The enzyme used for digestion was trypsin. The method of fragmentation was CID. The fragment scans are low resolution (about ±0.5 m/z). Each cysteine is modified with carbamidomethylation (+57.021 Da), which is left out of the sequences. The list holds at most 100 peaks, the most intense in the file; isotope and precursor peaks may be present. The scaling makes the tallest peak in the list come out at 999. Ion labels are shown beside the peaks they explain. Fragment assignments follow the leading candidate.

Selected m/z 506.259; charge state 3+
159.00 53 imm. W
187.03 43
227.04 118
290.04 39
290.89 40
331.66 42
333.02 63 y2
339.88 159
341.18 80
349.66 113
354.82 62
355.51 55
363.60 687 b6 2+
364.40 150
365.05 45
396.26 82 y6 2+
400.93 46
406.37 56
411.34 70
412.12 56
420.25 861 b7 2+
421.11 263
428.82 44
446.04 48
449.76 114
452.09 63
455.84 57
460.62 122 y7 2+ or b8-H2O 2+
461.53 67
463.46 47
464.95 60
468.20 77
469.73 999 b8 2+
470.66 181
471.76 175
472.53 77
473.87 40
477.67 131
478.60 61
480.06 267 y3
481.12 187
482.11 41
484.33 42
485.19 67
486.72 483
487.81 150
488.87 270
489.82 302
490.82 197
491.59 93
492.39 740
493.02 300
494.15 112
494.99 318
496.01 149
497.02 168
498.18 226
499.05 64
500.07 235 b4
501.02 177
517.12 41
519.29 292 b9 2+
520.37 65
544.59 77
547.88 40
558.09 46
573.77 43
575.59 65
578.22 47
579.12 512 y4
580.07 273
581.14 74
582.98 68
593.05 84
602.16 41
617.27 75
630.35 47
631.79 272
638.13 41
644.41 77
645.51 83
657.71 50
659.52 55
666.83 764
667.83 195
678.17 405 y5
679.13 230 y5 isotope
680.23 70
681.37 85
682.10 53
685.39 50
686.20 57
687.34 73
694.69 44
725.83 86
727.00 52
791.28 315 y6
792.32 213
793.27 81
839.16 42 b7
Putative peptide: SHQM[Oxidation]PELVVFWK, probability 99%
Molecular formula: C71H105N17O18S
Monoisotopic mass: 1515.7544 Da
Matched intensity: 33%